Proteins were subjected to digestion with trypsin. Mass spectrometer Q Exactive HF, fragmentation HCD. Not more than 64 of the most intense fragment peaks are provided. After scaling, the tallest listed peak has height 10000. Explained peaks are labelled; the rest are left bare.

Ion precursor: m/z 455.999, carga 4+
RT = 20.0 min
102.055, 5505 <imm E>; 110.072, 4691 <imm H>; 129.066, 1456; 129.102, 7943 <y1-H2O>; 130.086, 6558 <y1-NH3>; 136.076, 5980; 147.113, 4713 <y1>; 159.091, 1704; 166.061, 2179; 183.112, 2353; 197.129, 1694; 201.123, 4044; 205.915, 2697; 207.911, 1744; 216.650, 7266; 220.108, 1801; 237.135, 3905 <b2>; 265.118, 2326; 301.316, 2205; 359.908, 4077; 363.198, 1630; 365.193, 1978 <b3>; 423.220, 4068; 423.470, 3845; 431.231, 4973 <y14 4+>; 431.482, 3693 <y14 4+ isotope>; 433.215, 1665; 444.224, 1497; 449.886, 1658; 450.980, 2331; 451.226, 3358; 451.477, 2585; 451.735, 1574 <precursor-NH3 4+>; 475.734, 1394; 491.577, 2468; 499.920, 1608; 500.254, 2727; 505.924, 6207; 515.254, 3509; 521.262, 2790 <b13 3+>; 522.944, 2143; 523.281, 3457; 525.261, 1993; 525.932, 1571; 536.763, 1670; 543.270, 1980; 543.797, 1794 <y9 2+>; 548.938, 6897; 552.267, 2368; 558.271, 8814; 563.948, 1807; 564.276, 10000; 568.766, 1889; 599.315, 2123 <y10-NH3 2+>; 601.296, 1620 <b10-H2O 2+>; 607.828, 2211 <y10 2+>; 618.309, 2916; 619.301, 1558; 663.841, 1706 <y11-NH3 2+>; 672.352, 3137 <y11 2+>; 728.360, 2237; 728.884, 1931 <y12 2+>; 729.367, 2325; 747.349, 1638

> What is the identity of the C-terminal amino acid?
K (lysine).

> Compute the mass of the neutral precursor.
Neutral mass: 1819.967 Da; formula: (m/z − 1.00728) × 4.

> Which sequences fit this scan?
VHQLEQEQARRDALK [firm, 99%]